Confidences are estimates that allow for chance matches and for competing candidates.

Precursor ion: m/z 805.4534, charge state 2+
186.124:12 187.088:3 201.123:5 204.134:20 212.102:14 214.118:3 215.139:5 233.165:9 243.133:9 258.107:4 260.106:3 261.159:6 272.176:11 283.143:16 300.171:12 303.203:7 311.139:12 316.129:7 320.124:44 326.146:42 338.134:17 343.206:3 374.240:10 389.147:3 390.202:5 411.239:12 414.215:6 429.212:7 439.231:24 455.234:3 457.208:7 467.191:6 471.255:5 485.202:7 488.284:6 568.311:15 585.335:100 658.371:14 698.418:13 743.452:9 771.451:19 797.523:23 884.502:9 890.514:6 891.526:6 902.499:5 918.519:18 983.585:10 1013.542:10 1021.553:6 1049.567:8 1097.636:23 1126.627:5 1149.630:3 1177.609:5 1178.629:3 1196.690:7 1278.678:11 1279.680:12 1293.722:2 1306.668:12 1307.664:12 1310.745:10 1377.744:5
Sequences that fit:
- LWNVNGEPVLLLSR - 0.90
PTMs: none
Molecular formula: C74H120N20O20
Precursor error: -4.1 ppm
From protein: AAA+ ATPase domain-containing protein (LMXM_08_1000, E9AMH4)
Protein's organism: Leishmania mexicana
Observed mass: 1608.892 Da
Assignments: {"1097.636": "y10", "797.523": "y7", "300.171": "b2", "272.176": "a2", "1310.745": "y12", "983.585": "y9", "1196.690": "y11", "414.215": "b3", "1293.722": "y12-17"}

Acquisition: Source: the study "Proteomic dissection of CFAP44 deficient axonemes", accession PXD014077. Origin (species): Leishmania mexicana MHOM/GT/2001/U1103. Conditions of this sample: strain: MHOM/GT/2001/U1103 Cas9 T7; material: flagellar skeletons (axonemes) of promastigotes; genotype: parental (Cas9 T7); extract: detergent- and salt-insoluble flagellar skeleton fraction. The peptides result from digestion with trypsin. Peptides were fragmented with HCD and the spectra were recorded on Q Exactive.